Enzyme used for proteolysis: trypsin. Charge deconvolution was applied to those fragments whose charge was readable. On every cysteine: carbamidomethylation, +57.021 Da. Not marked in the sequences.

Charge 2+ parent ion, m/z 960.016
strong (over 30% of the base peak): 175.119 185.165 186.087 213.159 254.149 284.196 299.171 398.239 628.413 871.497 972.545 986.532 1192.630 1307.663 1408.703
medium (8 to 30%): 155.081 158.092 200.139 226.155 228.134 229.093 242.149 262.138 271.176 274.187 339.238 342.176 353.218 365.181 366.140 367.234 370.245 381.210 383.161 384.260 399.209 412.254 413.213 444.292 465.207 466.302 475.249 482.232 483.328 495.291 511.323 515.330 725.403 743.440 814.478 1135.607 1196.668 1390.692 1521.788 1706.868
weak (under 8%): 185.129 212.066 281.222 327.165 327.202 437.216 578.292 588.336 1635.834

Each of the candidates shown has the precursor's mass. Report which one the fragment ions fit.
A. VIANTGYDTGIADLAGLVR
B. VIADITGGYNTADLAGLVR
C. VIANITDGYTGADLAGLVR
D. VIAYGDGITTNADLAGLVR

C - VIANITDGYTGADLAGLVR.

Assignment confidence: confident
What each peak is:
1408.70 y14
185.17 a2
213.16 b2
1192.63 y12
628.41 y6
972.55 y10
186.09 internal AN
1307.66 y13
299.17 internal IAN
398.24 b4
871.50 y9
175.12 y1
284.20 b3
200.14 internal NI-CO
444.29 y4
1135.61 y11
228.13 internal NI
381.21 b4-NH3
515.33 y5
1521.79 y15
743.44 y7
511.32 b5
370.25 y3-NH3
274.19 y2
1706.87 y17
412.25 internal IANI
1390.69 y14-H2O
814.48 y8
158.09 y1-NH3
242.15 internal LAG
483.33 a5
1635.83 y16
185.13 internal IA